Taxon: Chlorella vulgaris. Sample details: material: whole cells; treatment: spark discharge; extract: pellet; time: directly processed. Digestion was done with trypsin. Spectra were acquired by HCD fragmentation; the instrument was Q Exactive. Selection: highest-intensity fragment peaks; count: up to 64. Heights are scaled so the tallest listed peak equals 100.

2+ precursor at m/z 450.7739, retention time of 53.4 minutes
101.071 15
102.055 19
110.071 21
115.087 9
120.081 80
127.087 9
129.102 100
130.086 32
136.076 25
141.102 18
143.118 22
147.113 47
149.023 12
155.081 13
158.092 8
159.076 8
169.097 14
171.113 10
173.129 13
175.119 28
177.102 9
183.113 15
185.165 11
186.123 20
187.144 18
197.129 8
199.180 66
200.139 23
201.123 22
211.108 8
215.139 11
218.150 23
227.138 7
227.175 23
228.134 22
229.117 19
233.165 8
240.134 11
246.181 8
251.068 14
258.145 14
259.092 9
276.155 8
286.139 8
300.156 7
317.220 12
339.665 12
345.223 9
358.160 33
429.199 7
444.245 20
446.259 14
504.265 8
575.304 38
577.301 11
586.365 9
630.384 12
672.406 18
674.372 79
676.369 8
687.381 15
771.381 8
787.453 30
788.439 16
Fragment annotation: 147.113: y1 +K; 218.150: y2 +A; 317.220: y3 +V; 446.259: y4 +E; 575.304: y5 +E; 674.372: y6 +V; 787.453: y7 +L; 227.175: b2 +IL; 129.102: y1-H2O; 130.086: y1-NH3; 200.139: y2-H2O; 201.123: y2-NH3; 199.180: a2; 300.156: EVA internal; 358.160: VEE internal; 429.199: EEVA internal; 102.055: immonium E
Peptide call: ILVEEVAK
Certainty: high, 99%
Formula: C41H73N9O13
Explained intensity: 46%
Protein: Uncharacterized protein (D9Q98_009539, A0A9D4YSR0)
Taxon: Chlorella vulgaris
Measured neutral mass: 899.533 Da
Order not fixed by the main ion series: none